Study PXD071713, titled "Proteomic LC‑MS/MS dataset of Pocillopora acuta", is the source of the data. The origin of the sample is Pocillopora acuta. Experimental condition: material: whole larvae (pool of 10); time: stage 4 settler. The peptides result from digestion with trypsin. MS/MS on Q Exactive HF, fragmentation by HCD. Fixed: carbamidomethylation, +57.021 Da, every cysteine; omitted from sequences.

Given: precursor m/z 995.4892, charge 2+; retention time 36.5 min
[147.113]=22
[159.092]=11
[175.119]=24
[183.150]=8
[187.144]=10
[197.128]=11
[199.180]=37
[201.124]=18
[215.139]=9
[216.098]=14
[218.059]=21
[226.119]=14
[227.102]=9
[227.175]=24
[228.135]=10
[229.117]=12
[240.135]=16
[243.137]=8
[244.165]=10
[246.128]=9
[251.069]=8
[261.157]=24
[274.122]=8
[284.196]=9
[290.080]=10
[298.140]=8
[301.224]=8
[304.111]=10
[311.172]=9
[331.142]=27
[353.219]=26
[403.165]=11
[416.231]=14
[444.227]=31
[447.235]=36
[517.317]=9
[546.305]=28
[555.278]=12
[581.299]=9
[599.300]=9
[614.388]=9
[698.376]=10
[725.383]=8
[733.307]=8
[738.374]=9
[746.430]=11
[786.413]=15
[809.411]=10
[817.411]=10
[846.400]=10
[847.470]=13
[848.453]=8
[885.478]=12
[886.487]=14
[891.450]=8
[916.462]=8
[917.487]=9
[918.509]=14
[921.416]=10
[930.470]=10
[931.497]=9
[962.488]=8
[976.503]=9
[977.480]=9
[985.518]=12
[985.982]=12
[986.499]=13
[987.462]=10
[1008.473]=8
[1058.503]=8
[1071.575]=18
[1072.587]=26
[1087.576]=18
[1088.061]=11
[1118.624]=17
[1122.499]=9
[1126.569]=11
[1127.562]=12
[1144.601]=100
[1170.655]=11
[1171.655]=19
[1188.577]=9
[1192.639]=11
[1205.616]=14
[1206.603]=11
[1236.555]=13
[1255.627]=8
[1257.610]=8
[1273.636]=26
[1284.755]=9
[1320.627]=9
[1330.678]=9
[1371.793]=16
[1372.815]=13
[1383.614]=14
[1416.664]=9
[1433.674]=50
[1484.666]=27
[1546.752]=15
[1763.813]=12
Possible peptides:
1. IIGCICEPEATSIVWNK (99%)
PTMs: only the fixed ones; Chemical formula: C87H140N22O27S2; Error: -3.1 ppm; Share of listed intensity explained: 40%; Backbone bonds with an ion: 13 of 16; Protein match: Uncharacterized protein (PMEA_00004039, A0AAU9WDZ7); Position in protein: 100-116; Order not shown by the fragments: P8-E9, S12-I13
Ion assignments: 147.11 -> y1, 159.09 -> imm(W), 199.18 -> a2, 227.18 -> b2, 261.16 -> y2, 284.20 -> b3, 298.14 -> int. PEA, 331.14 -> int. IGC, 403.17 -> int. ICE, 416.23 -> a4, 444.23 -> b4, 447.24 -> y3, 546.31 -> y4, 599.30 -> int. PEATSI, 746.43 -> y6, 847.47 -> y7, 918.51 -> y8, 986.50 -> precursor-H2O++, 1127.56 -> y10-NH3, 1144.60 -> y10, 1255.63 -> y11-H2O, 1273.64 -> y11, 1416.66 -> y12-NH3, 1433.67 -> y12, 1546.75 -> y13, 1763.81 -> y15